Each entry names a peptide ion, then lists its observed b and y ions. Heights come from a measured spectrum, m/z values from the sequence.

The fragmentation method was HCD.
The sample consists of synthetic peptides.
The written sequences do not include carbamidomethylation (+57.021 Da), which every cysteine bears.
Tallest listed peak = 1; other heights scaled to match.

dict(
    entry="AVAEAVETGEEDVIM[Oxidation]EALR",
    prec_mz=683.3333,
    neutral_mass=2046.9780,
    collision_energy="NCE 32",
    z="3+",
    peaks=[(171.113, 0.44, "b2"), (175.119, 1.00, "y1"), (242.150, 0.29, "b3"), (288.203, 0.41, "y2"), (359.240, 0.11, "y3"), (371.193, 0.18, "b4"), (374.705, 0.09, "y6++"), (442.230, 0.22, "b5"), (488.283, 0.20, "y4"), (541.298, 0.28, "b6"), (635.318, 0.27, "y5"), (670.341, 0.07, "b7"), (748.402, 0.48, "y6"), (771.388, 0.07, "b8"), (803.885, 0.02, "y14++"), (828.410, 0.05, "b9"), (839.404, 0.01, "y15++"), (847.471, 0.10, "y7"), (957.452, 0.02, "b10"), (962.498, 0.11, "y8"), (1091.540, 0.19, "y9"), (1201.522, 0.04, "b12"), (1220.583, 0.03, "y10"), (1277.604, 0.03, "y11"), (1378.652, 0.05, "y12")]
)

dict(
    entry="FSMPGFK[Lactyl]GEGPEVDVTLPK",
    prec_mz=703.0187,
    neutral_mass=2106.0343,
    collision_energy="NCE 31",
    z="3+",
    peaks=[(147.113, 0.32, "y1"), (235.108, 0.34, "b2"), (244.166, 1.00, "y2"), (357.250, 0.17, "y3"), (434.207, 0.03, "b7++"), (458.297, 0.05, "y4"), (463.201, 0.07, "b4"), (499.282, 0.07, "y9++"), (520.222, 0.02, "b5"), (557.366, 0.09, "y5"), (592.314, 0.06, "y11++"), (667.291, 0.09, "b6"), (672.393, 0.38, "y6"), (771.461, 0.21, "y7"), (794.417, 0.07, "y14++"), (825.379, 0.01, "b15++"), (867.407, 0.11, "b7"), (871.454, 0.06, "y16++"), (900.504, 0.22, "y8"), (924.428, 0.02, "b8"), (932.445, 0.04, "b17++"), (997.556, 0.11, "y9"), (1053.471, 0.01, "b9"), (1054.578, 0.16, "y10"), (1110.492, 0.03, "b10"), (1240.642, 0.06, "y12"), (1440.758, 0.05, "y13")]
)

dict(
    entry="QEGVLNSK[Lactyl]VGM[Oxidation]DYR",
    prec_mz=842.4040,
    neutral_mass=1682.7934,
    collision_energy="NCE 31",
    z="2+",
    peaks=[(175.119, 1.00, "y1"), (258.108, 0.41, "b2"), (315.130, 0.41, "b3"), (338.182, 0.91, "y2"), (414.198, 0.41, "b4"), (453.209, 0.05, "y3"), (478.729, 0.07, "y7++"), (514.275, 0.11, "b9++"), (522.245, 0.05, "y8++"), (600.245, 0.01, "y4"), (641.325, 0.04, "b6"), (657.266, 0.83, "y5"), (673.816, 0.11, "b12++"), (685.343, 0.06, "y11++"), (713.853, 0.07, "y12++"), (756.334, 0.30, "y6"), (778.375, 0.20, "y13++"), (928.473, 0.01, "b8"), (956.451, 0.19, "y7"), (1043.483, 0.32, "y8"), (1157.526, 0.36, "y9"), (1270.610, 0.67, "y10"), (1346.626, 0.59, "b12"), (1369.678, 0.04, "y11"), (1426.699, 0.24, "y12")]
)

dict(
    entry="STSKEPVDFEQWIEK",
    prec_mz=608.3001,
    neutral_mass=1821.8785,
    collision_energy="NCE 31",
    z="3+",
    peaks=[(147.113, 0.82, "y1"), (189.087, 0.75, "b2"), (276.155, 0.42, "y2"), (315.658, 0.25, "b6++"), (352.192, 0.08, "y5++"), (389.239, 0.26, "y3"), (404.214, 0.04, "b4"), (496.240, 0.38, "b9++"), (533.257, 1.00, "b5"), (560.761, 0.09, "b10++"), (575.319, 0.86, "y4"), (630.309, 0.28, "b6"), (645.822, 0.06, "y10++"), (703.377, 0.39, "y5"), (729.378, 0.18, "b7"), (774.391, 0.11, "y12++"), (817.907, 0.11, "y13++"), (832.420, 0.78, "y6"), (844.405, 0.54, "b8"), (868.430, 0.04, "y14++"), (979.488, 0.26, "y7"), (1094.515, 0.34, "y8"), (1120.516, 0.09, "b10"), (1248.574, 0.03, "b11"), (1290.636, 0.13, "y10"), (1419.679, 0.16, "y11"), (1434.654, 0.01, "b12")]
)

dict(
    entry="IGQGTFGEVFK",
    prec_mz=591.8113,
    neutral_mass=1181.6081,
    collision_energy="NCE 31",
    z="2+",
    peaks=[(147.113, 0.68, "y1"), (171.113, 0.32, "b2"), (294.181, 0.30, "y2"), (299.171, 0.16, "b3"), (356.193, 0.06, "b4"), (393.250, 0.24, "y3"), (414.219, 0.16, "y7++"), (506.759, 0.01, "y9++"), (522.292, 0.21, "y4"), (535.269, 0.03, "y10++"), (579.314, 0.56, "y5"), (726.382, 0.39, "y6"), (790.373, 0.04, "b8"), (884.451, 1.00, "y8"), (889.441, 0.01, "b9"), (1012.510, 0.10, "y9"), (1069.531, 0.54, "y10")]
)

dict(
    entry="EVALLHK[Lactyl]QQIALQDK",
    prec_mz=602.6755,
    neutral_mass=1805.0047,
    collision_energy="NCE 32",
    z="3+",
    peaks=[(147.113, 1.00, "y1"), (229.118, 0.21, "b2"), (300.155, 0.09, "b3"), (332.195, 0.02, "b6++"), (344.205, 0.04, "y6++"), (390.198, 0.27, "y3"), (496.282, 0.01, "b8++"), (503.282, 0.19, "y4"), (560.311, 0.10, "b9++"), (574.320, 0.62, "y5"), (640.852, 0.19, "y10++"), (663.382, 0.02, "b6"), (687.404, 0.15, "y6"), (697.394, 0.12, "y11++"), (753.936, 0.08, "y12++"), (789.454, 0.33, "y13++"), (815.462, 0.12, "y7"), (943.521, 0.06, "y8"), (991.557, 0.02, "b8"), (1143.637, 0.04, "y9"), (1280.696, 0.05, "y10"), (1393.780, 0.01, "y11")]
)